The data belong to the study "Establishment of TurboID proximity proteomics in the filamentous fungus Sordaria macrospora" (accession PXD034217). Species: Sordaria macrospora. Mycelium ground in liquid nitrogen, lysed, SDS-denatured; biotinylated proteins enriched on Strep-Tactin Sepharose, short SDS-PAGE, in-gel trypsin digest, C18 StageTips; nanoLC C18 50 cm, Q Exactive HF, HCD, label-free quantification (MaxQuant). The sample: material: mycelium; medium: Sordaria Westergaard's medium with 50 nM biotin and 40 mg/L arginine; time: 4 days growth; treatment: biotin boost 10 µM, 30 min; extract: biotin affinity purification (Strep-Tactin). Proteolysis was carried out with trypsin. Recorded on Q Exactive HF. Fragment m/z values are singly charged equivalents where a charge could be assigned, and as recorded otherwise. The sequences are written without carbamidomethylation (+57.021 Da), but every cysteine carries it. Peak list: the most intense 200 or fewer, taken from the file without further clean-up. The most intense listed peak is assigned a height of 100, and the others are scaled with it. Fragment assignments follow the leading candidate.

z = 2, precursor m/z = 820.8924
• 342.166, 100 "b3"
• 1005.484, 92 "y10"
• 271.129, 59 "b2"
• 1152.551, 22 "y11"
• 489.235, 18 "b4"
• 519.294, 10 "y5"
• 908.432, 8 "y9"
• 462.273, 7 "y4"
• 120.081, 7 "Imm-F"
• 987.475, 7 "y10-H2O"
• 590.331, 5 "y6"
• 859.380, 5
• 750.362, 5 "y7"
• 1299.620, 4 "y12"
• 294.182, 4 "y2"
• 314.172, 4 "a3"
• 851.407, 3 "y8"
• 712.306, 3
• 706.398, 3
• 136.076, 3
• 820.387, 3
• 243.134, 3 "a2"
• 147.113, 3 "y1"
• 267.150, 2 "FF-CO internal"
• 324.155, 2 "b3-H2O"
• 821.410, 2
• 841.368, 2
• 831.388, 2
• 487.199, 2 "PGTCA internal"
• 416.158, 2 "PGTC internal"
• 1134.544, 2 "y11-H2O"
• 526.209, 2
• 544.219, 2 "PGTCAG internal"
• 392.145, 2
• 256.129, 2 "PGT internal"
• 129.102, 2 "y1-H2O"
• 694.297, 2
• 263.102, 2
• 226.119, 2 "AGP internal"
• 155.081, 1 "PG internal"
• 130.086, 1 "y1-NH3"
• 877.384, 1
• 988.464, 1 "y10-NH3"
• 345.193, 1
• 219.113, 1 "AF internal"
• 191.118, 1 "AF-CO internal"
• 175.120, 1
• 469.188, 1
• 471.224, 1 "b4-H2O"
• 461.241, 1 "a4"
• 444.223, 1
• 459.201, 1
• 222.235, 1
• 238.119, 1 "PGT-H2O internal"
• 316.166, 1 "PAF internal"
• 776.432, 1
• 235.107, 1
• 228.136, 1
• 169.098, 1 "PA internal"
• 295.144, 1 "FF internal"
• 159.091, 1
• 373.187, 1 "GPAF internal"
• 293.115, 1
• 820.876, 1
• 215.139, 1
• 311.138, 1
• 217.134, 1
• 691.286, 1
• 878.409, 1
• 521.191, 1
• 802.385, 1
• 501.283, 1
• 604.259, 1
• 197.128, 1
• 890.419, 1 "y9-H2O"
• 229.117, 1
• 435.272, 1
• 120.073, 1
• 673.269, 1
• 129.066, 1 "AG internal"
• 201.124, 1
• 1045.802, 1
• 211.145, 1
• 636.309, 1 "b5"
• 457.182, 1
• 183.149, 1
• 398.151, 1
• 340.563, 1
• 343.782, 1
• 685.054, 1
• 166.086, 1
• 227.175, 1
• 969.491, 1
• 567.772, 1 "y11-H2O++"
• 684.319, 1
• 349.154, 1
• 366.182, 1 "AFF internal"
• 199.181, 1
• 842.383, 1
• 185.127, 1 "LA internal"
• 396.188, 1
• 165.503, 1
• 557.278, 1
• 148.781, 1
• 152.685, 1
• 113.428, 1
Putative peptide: (+27.99)-ELAFFPGTCAGPAFK
Assignment confidence: very likely
Modifications: formylation on the N-terminus
Elemental formula: C77H109N17O21S
Error: -0.1 ppm
Intensity explained: 88%
From protein: BPL/LPL catalytic domain-containing protein (SMACR_00725, A0A8S9A2F1)
Protein positions: 126-140
Order not shown by the fragments: E1-L2, P12-A13